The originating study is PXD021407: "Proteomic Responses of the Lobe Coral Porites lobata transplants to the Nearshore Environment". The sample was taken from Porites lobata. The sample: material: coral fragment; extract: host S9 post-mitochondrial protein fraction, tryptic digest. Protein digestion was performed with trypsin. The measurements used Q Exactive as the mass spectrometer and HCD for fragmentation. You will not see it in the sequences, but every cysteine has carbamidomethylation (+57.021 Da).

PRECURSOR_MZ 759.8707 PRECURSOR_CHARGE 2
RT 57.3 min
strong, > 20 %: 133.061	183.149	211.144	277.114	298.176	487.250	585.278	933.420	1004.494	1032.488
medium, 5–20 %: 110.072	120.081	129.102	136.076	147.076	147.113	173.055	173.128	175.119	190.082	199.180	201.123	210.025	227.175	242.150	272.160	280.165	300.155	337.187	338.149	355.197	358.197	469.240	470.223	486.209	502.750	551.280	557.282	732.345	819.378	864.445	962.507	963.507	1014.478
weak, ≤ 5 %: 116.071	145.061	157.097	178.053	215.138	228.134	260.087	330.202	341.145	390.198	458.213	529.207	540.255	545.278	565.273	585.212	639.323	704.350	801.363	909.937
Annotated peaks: 133.061 -> y1, 190.082 -> y2, 277.114 -> y3, 390.198 -> y4, 487.250 -> y5, 486.209 -> b4, 585.278 -> b5, 732.345 -> b6, 819.378 -> b7, 933.420 -> b9, 1032.488 -> b10, 565.273 -> b11++, 173.055 -> y2-NH3, 260.087 -> y3-NH3, 469.240 -> y5-H2O, 470.223 -> y5-NH3, 801.363 -> b7-H2O, 458.213 -> b9-H2O++, 1014.478 -> b10-H2O, 557.282 -> a5, 704.350 -> a6, 1004.494 -> a10, 129.102 -> int. GV-CO, 145.061 -> int. SG, 157.097 -> int. GV, 173.128 -> int. LS-CO, 183.149 -> int. PL-CO, 201.123 -> int. LS, 211.144 -> int. PL, 280.165 -> int. PLS-H2O, 298.176 -> int. PLS, 355.197 -> int. PLSG, 110.072 -> imm. H, 120.081 -> imm. F
Best match: FNSHVFSGGVPLSGN (prob. 99%)
PTMs: none | Molecular formula: C68H99N19O21 | Precursor error: +0.4 ppm | Matched intensity: 75% | Bond coverage: 10 of 14 | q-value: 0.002 | Source protein: D-3-phosphoglycerate dehydrogenase (PLOB_00007230, A0ABN8QJ73) | Position in protein: 445-459 | Species: Porites lobata